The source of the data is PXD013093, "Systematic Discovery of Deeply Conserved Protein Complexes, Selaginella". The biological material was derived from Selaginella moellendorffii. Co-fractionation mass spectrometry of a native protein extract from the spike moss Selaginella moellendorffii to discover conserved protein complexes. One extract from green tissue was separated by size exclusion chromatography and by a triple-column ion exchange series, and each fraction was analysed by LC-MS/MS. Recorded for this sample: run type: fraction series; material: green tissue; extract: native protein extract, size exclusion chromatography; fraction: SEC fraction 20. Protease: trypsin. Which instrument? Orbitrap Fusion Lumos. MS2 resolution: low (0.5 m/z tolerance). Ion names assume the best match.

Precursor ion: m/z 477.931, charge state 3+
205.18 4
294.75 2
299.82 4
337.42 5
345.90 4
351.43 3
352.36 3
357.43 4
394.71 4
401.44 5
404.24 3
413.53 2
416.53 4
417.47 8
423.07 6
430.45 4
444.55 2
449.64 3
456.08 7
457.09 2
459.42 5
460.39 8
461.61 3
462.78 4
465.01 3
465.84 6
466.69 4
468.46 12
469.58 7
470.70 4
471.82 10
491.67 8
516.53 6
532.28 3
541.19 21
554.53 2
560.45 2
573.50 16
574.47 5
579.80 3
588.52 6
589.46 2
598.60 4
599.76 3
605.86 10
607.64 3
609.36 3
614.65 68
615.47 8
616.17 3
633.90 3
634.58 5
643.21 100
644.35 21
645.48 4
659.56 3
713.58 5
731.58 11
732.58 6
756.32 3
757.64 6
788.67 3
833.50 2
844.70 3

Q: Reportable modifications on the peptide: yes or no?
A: Nope.

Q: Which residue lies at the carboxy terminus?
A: R = arginine.

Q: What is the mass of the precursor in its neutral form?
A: 1430.771 Da [(m/z − 1.00728) × 3].

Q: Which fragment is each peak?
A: 643.21 -> y12(2+), 614.65 -> y11(2+), 541.19 -> y10(2+), 573.50 -> y5, 731.58 -> y7, 588.52 -> b5, 732.58 -> y7 13C, 401.44 -> y3, 574.47 -> y5 13C, 205.18 -> b2, 844.70 -> y8, 589.46 -> b5 13C

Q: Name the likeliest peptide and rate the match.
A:
1) FGFVHLSAGDLLR | 0.99

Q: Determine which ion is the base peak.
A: At m/z 643.21: y12(2+), corresponding to the last 12 residues (GFVHLSAGDLLR), charge 2+.

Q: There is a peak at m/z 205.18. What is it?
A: The peak at m/z 205.18 is assigned to b2, which represents the first 2 residues (FG), charge 1+.

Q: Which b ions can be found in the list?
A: b2 and b5.